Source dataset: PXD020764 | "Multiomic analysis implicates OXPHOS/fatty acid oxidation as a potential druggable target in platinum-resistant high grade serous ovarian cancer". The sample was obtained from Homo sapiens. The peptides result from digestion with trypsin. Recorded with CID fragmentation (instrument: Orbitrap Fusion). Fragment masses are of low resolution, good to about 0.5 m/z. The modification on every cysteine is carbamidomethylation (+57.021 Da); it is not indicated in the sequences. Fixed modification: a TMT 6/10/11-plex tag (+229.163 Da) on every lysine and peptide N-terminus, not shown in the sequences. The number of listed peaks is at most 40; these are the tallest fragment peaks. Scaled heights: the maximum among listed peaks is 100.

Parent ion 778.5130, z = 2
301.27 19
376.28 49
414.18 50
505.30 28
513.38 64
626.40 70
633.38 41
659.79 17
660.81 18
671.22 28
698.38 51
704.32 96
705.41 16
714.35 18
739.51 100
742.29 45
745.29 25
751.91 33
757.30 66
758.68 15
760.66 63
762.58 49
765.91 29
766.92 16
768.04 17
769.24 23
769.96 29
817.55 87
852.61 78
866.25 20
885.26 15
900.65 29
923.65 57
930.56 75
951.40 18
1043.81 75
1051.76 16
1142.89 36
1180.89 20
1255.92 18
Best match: ALVLLIAQEK - confident
Calculated monoisotopic mass: 1555.0115 Da | Mass error: -0.0 ppm | Intensity explained: 61% | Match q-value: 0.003 | Protein: Glutathione synthetase (GSS, P48637) | Taxon: Homo sapiens | Observed mass: 1555.011 Da | Order not fixed by the main ion series: none
Peak labels:
* 301.27 = b1
* 376.28 = y1
* 414.18 = b2
* 505.30 = y2
* 513.38 = b3
* 626.40 = b4
* 633.38 = y3
* 704.32 = y4
* 705.41 = y4 M+1
* 739.51 = b5
* 817.55 = y5
* 852.61 = b6
* 923.65 = b7
* 930.56 = y6
* 1043.81 = y7
* 1051.76 = b8
* 1142.89 = y8
* 1180.89 = b9
* 1255.92 = y9